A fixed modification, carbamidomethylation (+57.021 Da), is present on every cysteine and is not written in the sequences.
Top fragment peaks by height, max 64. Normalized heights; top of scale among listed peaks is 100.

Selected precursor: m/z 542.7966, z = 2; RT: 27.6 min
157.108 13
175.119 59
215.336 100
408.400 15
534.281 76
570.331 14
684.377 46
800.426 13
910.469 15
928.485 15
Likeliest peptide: RQAITNPER
Est. probability: 0.99
Mods: none
Theoretical neutral mass: 1083.5785 Da
Precursor mass error: +0.1 ppm
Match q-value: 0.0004
Protein: Chaperone protein DnaK (dnaK, B9L8Z0)
Residues whose order the peaks leave open: A3-T5, P7-E8
Marked peaks: 175.119 y1; 800.426 y7; 928.485 y8; 570.331 b5; 684.377 b6; 910.469 b8; 157.108 y1-H2O; 534.281 parent-NH3++

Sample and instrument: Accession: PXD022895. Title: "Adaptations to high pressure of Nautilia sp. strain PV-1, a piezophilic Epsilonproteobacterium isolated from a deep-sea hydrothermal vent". Species of origin: Nautilia sp. PV-1. Experimental condition: strain: PV-1; material: cells; genome: NZ_CP026530. Protein digestion was performed with trypsin. MS/MS acquired on Q Exactive HF.